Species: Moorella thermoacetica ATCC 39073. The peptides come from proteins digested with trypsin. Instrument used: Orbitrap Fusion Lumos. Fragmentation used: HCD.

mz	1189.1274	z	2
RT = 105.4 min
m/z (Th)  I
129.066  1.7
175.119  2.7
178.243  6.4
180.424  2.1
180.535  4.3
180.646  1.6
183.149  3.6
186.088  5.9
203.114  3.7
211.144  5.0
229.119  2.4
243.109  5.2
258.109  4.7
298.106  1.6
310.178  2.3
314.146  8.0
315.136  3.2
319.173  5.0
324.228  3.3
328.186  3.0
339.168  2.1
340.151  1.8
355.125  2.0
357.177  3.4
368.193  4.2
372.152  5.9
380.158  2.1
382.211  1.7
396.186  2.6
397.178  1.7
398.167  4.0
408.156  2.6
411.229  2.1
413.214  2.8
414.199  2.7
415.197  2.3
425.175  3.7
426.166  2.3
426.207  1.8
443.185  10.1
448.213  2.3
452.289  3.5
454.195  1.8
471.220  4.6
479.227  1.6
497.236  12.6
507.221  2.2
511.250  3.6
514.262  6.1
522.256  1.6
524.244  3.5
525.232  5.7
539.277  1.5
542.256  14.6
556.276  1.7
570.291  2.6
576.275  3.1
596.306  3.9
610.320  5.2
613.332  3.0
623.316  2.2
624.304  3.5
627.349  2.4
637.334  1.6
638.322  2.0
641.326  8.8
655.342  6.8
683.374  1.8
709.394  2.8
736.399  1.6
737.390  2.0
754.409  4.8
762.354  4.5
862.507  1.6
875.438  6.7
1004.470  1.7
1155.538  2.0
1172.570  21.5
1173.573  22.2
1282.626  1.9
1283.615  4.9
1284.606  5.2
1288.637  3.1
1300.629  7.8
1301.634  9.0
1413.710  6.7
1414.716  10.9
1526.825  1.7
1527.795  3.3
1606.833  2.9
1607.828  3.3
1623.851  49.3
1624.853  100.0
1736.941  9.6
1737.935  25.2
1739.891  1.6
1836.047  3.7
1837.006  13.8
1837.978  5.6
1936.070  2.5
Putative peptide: AGGQEVVLPIIQPAELWQESGR - very strong, 99%
Modifications: none
Theoretical neutral mass: 2376.2438 Da
Error: -1.5 ppm
Intensity explained: 49%
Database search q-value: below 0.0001
Observed mass: 2376.240 Da
Order not fixed by the main ion series: A1-G2, P9-I10, P13-E15, S20-G21
Peak annotations: 129.066: b2; 175.119: y1; 186.088: b3; 243.109: int(GGQ); 310.178: int(EVV-H2O); 314.146: b4; 319.173: y3; 324.228: int(LPI); 328.186: int(EVV); 339.168: int(QEV-H2O); 357.177: int(QEV); 372.152: int(GGQE); 414.199: int(GQEV); 415.197: a5; 425.175: b5-H2O; 426.166: b5-NH3; 443.185: b5; 448.213: y4; 452.289: int(PIIQ); 514.262: a6; 524.244: b6-H2O; 525.232: b6-NH3; 542.256: b6; 576.275: y5; 613.332: a7; 623.316: b7-H2O; 624.304: b7-NH3; 641.326: b7; 736.399: b8-H2O; 737.390: b8-NH3; 754.409: b8; 762.354: y6; 875.438: y7; 1155.538: y10-NH3; 1172.570: y10; 1173.573: y10 M+1; 1282.626: y11-H2O; 1300.629: y11; 1301.634: y11 M+1; 1413.710: y12; 1414.716: y12 M+1; 1606.833: y14-NH3; 1607.828: y14-NH3 M+1; 1623.851: y14; 1736.941: y15